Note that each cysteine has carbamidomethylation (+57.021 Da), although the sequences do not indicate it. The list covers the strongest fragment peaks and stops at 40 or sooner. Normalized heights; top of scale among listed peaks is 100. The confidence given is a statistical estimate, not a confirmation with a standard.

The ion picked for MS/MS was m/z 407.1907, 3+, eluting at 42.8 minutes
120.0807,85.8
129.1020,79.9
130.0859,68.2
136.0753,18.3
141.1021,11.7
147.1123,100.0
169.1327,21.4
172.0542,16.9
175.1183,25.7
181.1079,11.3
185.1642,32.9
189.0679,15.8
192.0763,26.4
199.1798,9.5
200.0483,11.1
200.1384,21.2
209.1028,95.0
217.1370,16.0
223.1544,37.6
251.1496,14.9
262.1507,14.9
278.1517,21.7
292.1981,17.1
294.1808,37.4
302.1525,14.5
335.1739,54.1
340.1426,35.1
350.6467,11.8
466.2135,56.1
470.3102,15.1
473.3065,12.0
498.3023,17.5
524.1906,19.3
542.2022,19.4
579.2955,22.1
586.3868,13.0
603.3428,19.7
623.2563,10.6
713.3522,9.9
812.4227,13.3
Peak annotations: {"y1": 147.1123, "y2": 278.1517, "y3": 335.1739, "y4": 466.2135, "y5": 579.2955, "b2": 209.1028, "b3": 340.1426, "b5": 542.2022, "y1-H2O": 129.1020, "y1-NH3": 130.0859, "b5-H2O": 524.1906, "b6-H2O": 623.2563, "a2": 181.1079, "internal MG": 189.0679, "internal LMG": 302.1525}
Plausible peptides:
* AHMN(+0.98)SVLMGMK: 95%
PTMs: deamidation on N4
Molecular formula: C50H86N14O15S3
Precursor error: -4.6 ppm
Matched intensity: 54%
Protein match: Charged multivesicular body protein 3 (Chmp3, Q9CQ10)
Neutral mass: 1218.550 Da
Order taken from the database: A1-H2, N4-S5

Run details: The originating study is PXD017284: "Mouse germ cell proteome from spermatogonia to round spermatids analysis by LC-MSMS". The biological source of the sample is Mus musculus. Conditions of this sample: material: male germ cells; fraction: fraction 3. The proteins underwent trypsin digestion. Spectra were recorded on Q Exactive HF using HCD fragmentation.